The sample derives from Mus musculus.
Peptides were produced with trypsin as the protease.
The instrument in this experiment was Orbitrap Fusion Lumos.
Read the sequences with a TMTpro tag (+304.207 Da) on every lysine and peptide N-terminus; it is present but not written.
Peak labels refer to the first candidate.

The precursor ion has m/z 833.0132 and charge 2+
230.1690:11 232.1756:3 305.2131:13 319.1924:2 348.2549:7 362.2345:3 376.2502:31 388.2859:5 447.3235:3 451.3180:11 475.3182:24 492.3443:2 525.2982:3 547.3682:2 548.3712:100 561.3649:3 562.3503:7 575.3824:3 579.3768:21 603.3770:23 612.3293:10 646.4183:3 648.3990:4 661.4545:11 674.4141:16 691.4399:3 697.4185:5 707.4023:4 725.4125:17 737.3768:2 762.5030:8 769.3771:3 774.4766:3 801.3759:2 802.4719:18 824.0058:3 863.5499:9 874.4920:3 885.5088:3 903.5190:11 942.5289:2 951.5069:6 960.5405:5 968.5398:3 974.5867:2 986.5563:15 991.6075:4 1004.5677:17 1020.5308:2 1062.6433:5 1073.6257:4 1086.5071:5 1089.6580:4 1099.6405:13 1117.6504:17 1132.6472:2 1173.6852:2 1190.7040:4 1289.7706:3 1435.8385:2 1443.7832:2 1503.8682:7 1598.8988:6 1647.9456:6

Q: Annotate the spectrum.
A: 451.3180 y1 +K | 548.3712 y2 +P | 661.4545 y3 +L | 762.5030 y4 +T | 863.5499 y5 +T | 991.6075 y6 +Q | 1062.6433 y7 +A | 1190.7040 y8 +Q | 1289.7706 y9 +V | 376.2502 b1 +A | 475.3182 b2 +V | 603.3770 b3 +Q | 674.4141 b4 +A | 802.4719 b5 +Q | 903.5190 b6 +T | 1004.5677 b7 +T | 1117.6504 b8 +L | 974.5867 y6-NH3 | 1173.6852 y8-NH3 | 885.5088 b6-H2O | 986.5563 b7-H2O | 1099.6405 b8-H2O | 348.2549 a1 | 447.3235 a2 | 575.3824 a3 | 646.4183 a4 | 774.4766 a5 | 1089.6580 a8 | 824.0058 prec-H2O^2 | 305.2131 intact tag

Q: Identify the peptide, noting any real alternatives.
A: AVQAQTTLPK
Confidence in the match: very strong, 99%
Other candidates: nothing close